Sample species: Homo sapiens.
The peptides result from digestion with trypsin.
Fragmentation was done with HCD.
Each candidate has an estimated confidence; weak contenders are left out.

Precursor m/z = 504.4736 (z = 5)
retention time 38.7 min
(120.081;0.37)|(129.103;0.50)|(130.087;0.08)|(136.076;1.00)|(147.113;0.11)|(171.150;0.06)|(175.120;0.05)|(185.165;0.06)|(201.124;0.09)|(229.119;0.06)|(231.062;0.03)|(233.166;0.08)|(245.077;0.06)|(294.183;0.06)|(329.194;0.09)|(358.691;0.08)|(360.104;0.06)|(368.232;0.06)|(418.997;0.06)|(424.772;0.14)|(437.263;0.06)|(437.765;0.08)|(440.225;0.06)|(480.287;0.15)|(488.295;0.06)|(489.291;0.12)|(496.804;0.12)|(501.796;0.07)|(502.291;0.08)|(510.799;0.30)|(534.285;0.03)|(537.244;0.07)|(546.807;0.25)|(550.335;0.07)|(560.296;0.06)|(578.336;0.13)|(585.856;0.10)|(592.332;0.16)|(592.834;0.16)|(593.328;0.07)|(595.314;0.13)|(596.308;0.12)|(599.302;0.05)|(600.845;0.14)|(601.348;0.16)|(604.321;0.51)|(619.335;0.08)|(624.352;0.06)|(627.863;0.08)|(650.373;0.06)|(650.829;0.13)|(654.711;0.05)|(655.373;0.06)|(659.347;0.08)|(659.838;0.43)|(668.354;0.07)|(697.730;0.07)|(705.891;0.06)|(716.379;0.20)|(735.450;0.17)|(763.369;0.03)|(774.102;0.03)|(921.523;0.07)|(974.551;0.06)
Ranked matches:
- VKKFLQEFYQDDELGKKQFK, 99%
Formula: C118H180N28O33; Monoisotopic mass: 2517.3268 Da; Precursor error: +1.9 ppm; Intensity explained: 64%; Backbone bonds with an ion: 11 of 19; Protein: DNA replication licensing factor MCM7 (MCM7, P33993); Location: 13-32; Taxon: Homo sapiens; Precursor neutral mass: 2517.332 Da
Labelled peaks: 120.081 immonium F | 129.103 y1-H2O | 130.087 y1-NH3 | 136.076 immonium Y | 147.113 y1 | 231.062 internal DD | 245.077 internal DE | 294.183 y2 | 360.104 internal DDE | 368.232 y6++ | 424.772 y7++ | 437.263 b7++ | 480.287 y8-H2O++ | 489.291 y8++ | 501.796 b8-H2O++ | 502.291 b8-NH3++ | 510.799 b8++ | 546.807 y9++ | 550.335 y4 | 592.332 b9++ | 592.834 b9++ iso1 | 595.314 y10-H2O++ | 604.321 y10++ | 659.347 y11-H2O++ | 659.838 y11-NH3++ | 668.354 y11++ | 735.450 y6